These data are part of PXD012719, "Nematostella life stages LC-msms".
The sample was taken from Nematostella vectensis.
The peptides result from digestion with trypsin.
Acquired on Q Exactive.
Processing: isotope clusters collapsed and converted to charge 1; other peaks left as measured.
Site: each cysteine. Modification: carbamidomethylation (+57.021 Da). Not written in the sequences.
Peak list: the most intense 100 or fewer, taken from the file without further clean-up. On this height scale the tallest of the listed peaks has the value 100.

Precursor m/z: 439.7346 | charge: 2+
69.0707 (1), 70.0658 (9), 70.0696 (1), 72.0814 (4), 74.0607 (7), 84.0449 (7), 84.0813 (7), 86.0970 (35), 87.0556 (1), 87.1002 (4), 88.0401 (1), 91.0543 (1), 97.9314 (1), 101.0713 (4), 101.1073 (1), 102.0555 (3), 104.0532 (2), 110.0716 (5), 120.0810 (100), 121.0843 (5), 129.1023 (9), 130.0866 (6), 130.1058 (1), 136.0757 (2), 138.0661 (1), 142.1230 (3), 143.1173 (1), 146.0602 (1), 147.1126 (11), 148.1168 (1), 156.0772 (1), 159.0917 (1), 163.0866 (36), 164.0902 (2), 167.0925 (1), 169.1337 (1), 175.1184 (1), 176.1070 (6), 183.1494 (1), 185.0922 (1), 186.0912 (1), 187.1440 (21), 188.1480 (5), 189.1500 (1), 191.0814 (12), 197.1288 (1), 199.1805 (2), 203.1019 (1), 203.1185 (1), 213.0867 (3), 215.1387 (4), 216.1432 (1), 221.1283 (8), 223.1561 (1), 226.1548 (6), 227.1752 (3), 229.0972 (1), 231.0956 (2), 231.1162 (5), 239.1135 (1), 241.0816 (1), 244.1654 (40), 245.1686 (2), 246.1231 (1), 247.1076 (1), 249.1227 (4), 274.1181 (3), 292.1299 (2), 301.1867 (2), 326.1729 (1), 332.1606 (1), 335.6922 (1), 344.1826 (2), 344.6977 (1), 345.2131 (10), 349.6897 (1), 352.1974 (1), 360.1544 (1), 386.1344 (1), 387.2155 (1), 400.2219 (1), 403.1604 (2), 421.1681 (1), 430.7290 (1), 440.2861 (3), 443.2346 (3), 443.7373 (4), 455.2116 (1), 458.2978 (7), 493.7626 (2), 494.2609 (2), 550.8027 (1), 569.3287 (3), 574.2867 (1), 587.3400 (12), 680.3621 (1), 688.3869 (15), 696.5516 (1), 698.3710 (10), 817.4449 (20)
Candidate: (carb)-FTEITPK
Chance of being right: 0.90
Mass error: +0.1 ppm
Explained intensity: 77%
Cleavages seen: 6 of 6
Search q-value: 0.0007
Protein: Vitellogenin (NEMVEDRAFT_v1g205229, A7S177)
Position in protein: 852-858
Protein's organism: Nematostella vectensis
Annotated peaks:
147.1126  y1
244.1654  y2
345.2131  y3
458.2978  y4
587.3400  y5
688.3869  y6
344.6977  y6²⁺
191.0814  b1
292.1299  b2
421.1681  b3
129.1023  y1-H2O
130.0866  y1-NH3
226.1548  y2-H2O
440.2861  y4-H2O
569.3287  y5-H2O
335.6922  y6-H2O²⁺
274.1181  b2-H2O
403.1604  b3-H2O
163.0866  a1
430.7290  parent-H2O²⁺
187.1440  internal IT-CO
197.1288  internal IT-H2O
203.1019  internal TE-CO
213.0867  internal TE-H2O
215.1387  internal IT
231.0956  internal TE
326.1729  internal TEI-H2O
344.1826  internal TEI
70.0658  Imm-P
74.0607  Imm-T
84.0449  Imm-E-H2O
84.0813  Imm-K-NH3
86.0970  Imm-L/I
101.1073  Imm-K
102.0555  Imm-E
120.0810  Imm-F
87.1002  Imm-L/I 13C
121.0843  Imm-F 13C
130.1058  y1-H2O 13C
148.1168  y1 13C
164.0902  a1 13C
188.1480  internal IT-CO 13C
189.1500  internal IT-CO 13C2
216.1432  internal IT 13C
245.1686  y2 13C